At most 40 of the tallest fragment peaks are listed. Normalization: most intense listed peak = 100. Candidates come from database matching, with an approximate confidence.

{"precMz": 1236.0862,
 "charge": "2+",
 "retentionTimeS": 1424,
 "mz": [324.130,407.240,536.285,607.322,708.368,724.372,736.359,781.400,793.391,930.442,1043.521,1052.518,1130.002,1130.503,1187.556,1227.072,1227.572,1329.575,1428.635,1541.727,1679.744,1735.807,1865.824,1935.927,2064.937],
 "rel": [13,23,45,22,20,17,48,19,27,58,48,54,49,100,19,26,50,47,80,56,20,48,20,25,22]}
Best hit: VLH(+57.02)EAEGHIVTC(+57.02)ETNTGEVYR
ID confidence: 0.25
Could also be: (+57.02)-VLHEAEGHIVTC(+57.02)ETNTGEVYR (confidence 0.15)
Localization is not certain.
Observed mass: 2470.158 Da
Fragment annotation (top candidate): internal H(+57.02)E (324.130), b3 (407.240), b4 (536.285), b5 (607.322), a6 (708.368), y6 (724.372), b6 (736.359), b7 (793.391), b8 (930.442), b9 (1043.521), y19(2+) (1130.002), y19(2+) iso1 (1130.503), p-H2O(2+) (1227.072), p-NH3(2+) (1227.572), y11 (1329.575), y12 (1428.635), y13 (1541.727), y15 (1735.807), y18 (2064.937)

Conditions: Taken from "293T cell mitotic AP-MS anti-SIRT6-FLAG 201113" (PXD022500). Sample species: Homo sapiens. Recorded for this sample: strain: HEK293T; material: cells; treatment: paclitaxel (mitotic arrest); time: mitosis; medium: DMEM with 10% fetal bovine serum; extract: anti-FLAG immunoprecipitation, in-gel digest. Proteolysis was carried out with trypsin. Data were collected with HCD fragmentation on Q Exactive HF.